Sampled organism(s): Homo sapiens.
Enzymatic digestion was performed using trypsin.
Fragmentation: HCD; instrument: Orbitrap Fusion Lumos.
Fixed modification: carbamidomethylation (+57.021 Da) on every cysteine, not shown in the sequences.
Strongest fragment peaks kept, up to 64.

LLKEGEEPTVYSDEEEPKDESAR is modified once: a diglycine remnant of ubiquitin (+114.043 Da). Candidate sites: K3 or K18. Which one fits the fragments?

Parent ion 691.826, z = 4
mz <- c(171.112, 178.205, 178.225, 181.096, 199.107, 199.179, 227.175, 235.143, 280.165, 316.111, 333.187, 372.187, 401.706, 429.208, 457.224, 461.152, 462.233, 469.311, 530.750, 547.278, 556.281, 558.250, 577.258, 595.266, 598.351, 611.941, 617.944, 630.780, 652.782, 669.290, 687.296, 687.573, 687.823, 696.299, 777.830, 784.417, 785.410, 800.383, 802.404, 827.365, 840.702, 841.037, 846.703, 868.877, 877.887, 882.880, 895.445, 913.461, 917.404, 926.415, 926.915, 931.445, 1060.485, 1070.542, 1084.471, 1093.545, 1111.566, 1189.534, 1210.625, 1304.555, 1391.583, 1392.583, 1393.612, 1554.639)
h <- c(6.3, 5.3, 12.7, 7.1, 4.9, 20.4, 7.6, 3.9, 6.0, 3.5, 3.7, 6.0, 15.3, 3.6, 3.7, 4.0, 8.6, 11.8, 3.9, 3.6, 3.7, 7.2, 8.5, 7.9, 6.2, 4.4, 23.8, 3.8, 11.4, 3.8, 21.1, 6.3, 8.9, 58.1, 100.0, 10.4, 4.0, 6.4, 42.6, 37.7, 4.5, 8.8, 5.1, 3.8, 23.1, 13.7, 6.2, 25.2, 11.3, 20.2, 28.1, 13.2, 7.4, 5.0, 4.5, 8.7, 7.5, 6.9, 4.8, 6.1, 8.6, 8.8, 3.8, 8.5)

Placement on K3 fits y12++ at 696.299, y13++ at 777.830 and y7 at 802.404; placement on K18 does not. Site: K3. Peptide: LLK[GG]EGEEPTVYSDEEEPKDESAR.

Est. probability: 0.99
Matched peaks:
  777.830 y13++
  696.299 y12++
  802.404 y7
  827.365 y14++
  926.915 y16++ 13C
  913.461 b7
  617.944 y16+++
  877.887 y15++
  687.296 y12-H2O++
  199.179 a2
  926.415 y16++
  401.706 y7++
  931.445 y8
  469.311 b3
  652.782 y11++
  917.404 y16-H2O++
  784.417 b6
  687.823 p-NH3++++ 13C
  1392.583 y12 13C
  1093.545 b9-H2O
  1391.583 y12
  462.233 y4
  1554.639 y13
  577.258 y5
  595.266 y10++
  227.175 b2
  1111.566 b9
  1060.485 y9
  558.250 internal K[GG]EGE
  181.096 internal PT-H2O
  1189.534 y10
  171.112 internal PT-CO
  687.573 p-NH3++++
  598.351 b4
  895.445 b7-H2O
  1304.555 y11
  372.187 internal K[GG]E
  846.703 y21+++
  199.107 internal PT
  1210.625 b10
  461.152 internal SDEE
  530.750 y9++
  868.877 y15-H2O++
  556.281 b9++
  333.187 y3
  457.224 y8-H2O++
  547.278 b9-H2O++
  429.208 internal K[GG]EG
  316.111 internal EGE